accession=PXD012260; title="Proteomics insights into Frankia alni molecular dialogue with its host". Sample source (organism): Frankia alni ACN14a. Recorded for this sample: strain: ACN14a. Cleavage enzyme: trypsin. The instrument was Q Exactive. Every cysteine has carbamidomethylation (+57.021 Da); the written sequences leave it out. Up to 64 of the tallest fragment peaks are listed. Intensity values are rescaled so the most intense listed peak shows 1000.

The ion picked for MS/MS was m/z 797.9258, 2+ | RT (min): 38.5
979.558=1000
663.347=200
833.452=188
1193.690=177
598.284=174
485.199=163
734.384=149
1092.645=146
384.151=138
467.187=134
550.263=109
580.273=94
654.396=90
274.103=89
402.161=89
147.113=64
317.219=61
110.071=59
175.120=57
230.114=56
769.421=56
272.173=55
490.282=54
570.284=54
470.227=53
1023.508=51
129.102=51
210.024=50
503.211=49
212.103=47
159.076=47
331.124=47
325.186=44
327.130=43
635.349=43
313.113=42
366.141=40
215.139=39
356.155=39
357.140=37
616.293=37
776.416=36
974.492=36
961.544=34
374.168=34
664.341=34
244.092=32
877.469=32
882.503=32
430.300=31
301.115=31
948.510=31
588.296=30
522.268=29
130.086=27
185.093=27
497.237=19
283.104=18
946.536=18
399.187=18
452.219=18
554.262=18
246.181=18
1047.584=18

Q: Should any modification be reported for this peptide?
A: No, none to report.

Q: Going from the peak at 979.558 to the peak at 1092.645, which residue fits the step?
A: It works out to 113.087, which fits leucine or isoleucine (L/I) (residue mass 113.084).

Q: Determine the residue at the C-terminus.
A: It is lysine (K).

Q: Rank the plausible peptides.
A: {"TGDGATLPLDSHIAVK": "secure, 99%"}

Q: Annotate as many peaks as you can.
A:
110.07,imm(H)
129.10,y1-H2O
130.09,y1-NH3
147.11,y1
159.08,b2
212.10,int(GAT-H2O)
215.14,int(TL)
230.11,int(GAT)
244.09,int(DGA)
246.18,y2
274.10,b3
301.12,int(GDGA)
313.11,b4-H2O
317.22,y3
331.12,b4
374.17,a5
384.15,b5-H2O
402.16,b5
430.30,y4
485.20,b6-H2O
490.28,y9++
503.21,b6
550.26,int(PLDSH)
588.30,a7
598.28,b7-H2O
616.29,b7
654.40,y6
663.35,int(PLDSHI)
769.42,y7
882.50,y8
961.54,y9-H2O
979.56,y9
1092.65,y10
1193.69,y11

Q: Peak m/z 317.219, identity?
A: Ion: y3. m/z: 317.219. Corresponds to the last 3 residues (AVK), charge 1+.

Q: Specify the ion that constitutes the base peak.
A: That's y9 at m/z 979.558, in other words the last 9 residues (PLDSHIAVK), charge 1+.